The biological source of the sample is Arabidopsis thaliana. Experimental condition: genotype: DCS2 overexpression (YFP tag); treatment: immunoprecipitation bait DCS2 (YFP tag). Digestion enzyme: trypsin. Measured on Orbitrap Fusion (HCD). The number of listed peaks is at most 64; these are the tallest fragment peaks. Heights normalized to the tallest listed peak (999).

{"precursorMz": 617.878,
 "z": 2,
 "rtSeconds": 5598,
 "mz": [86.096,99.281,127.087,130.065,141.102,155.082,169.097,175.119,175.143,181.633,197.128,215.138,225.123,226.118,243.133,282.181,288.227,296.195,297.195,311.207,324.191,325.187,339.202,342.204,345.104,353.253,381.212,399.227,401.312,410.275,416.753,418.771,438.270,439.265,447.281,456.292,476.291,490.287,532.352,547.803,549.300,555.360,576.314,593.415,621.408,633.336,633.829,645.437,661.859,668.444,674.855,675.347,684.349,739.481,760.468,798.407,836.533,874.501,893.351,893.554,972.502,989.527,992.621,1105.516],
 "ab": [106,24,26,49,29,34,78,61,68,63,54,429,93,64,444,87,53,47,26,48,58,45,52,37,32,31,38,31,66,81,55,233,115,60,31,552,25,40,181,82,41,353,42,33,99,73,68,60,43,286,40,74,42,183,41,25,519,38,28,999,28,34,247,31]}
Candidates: {"ELVGPALVPALR": "99%"}
Modified residues: none; Formula: C57H99N15O15; Explained intensity: 74%; Bond coverage: 8 of 11; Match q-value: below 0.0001; Neutral mass: 1233.741 Da; Order taken from the database: E1-L2, P9-L11
Marked peaks: L/I immonium at 86.096 | GP-CO internal at 127.087 | PA-CO internal at 141.102 | GP internal at 155.082 | PA internal at 169.097 | y1 at 175.119 | VP internal at 197.128 | a2 at 215.138 | b2-H2O at 225.123 | GPA internal at 226.118 | b2 at 243.133 | PAL internal at 282.181 | b3-H2O at 324.191 | VGPA internal at 325.187 | GPAL internal at 339.202 | b3 at 342.204 | b4-H2O at 381.212 | b4 at 399.227 | y8^2+ at 418.771 | y4-NH3 at 439.265 | y9^2+ at 447.281 | y4 at 456.292 | b6-H2O at 549.300 | y5 at 555.360 | y6 at 668.444 | y7 at 739.481 | y8 at 836.533 | y9 at 893.554 | y10 at 992.621